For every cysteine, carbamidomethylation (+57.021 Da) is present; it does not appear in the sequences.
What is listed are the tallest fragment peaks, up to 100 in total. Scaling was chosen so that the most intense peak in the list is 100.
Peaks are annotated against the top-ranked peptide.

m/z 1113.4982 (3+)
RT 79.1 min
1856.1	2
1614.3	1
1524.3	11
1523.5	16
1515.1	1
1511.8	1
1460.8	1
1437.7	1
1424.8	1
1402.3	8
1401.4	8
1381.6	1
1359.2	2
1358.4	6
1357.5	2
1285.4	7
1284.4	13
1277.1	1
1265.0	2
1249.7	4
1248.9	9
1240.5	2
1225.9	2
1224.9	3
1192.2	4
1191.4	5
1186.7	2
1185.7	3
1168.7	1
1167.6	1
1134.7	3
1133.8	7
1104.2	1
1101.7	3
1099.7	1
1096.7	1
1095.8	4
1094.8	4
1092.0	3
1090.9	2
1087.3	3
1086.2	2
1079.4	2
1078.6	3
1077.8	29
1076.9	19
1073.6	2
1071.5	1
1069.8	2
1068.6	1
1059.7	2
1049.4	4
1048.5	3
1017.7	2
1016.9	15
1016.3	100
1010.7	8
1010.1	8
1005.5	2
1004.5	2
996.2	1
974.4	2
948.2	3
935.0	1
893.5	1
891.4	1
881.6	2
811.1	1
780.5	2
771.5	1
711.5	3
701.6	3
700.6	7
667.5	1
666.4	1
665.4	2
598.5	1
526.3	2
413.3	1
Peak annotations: y6 (711.5) | y27³⁺ (1016.3) | y19²⁺ (1077.8) | y20²⁺ (1133.8) | b10 (1185.7) | b10 iso1 (1186.7) | y21²⁺ (1191.4) | y22²⁺ (1248.9) | y23²⁺ (1284.4) | y24²⁺ (1358.4) | y25²⁺ or y12 (1401.4) | y27²⁺ (1523.5)
Sequence: YEPFSFADDIGSNNCGYYDLQ(+0.98)AVLTHQGR 50%; alternatively YEPFSFADDIGSN(+0.98)NCGYYDLQAVLTHQGR 20%; alternatively YEPFSFADDIGSNN(+0.98)CGYYDLQAVLTHQGR 10%; alternatively YEPFSFADDIGSNNCGYYDLQAVLTHQGR as its M+1 isotope 10%
Protein: Ubiquitin carboxyl-terminal hydrolase 14 (Usp14, Q9JMA1)
Residues: 400-428
Organism: Mus musculus
Measured neutral mass: 3337.473 Da

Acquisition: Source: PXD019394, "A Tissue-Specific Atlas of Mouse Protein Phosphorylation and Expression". Taxonomy: Mus musculus. Conditions of this sample: run type: fraction series; material: brain; extract: whole proteome, in-gel tryptic digest; fraction: 7. The proteins were cleaved with trypsin. Instrument and fragmentation method: LTQ Orbitrap, CID. Expect fragment mass errors of up to 0.5 m/z.